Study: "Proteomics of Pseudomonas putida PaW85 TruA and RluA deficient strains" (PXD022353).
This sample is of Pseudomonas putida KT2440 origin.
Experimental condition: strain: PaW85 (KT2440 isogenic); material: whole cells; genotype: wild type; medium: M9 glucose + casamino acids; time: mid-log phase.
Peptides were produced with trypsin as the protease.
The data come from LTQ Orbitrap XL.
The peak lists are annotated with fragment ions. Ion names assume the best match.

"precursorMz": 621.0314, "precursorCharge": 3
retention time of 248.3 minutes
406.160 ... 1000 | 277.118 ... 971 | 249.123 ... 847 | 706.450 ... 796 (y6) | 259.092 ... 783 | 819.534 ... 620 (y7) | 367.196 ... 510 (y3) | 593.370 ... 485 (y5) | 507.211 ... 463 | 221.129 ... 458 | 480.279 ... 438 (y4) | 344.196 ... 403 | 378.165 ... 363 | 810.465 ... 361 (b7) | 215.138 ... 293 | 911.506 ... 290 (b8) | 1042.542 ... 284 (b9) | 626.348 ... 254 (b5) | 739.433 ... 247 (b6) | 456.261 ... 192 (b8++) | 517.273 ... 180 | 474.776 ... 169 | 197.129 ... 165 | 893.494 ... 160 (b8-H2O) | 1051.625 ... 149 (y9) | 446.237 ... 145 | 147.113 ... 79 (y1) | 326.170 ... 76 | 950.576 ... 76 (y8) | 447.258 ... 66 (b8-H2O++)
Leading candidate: VLRPC[Carbamidomethyl]LATMLLLIGYK [near certain]
Mods: carbamidomethylation on C5; Calculated monoisotopic mass: 1860.0729 Da; Precursor mass error: -0.3 ppm; Intensity explained: 44%; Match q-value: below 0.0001; Neutral mass: 1860.072 Da; Order not fixed by the main ion series: V1-C5, G14-Y15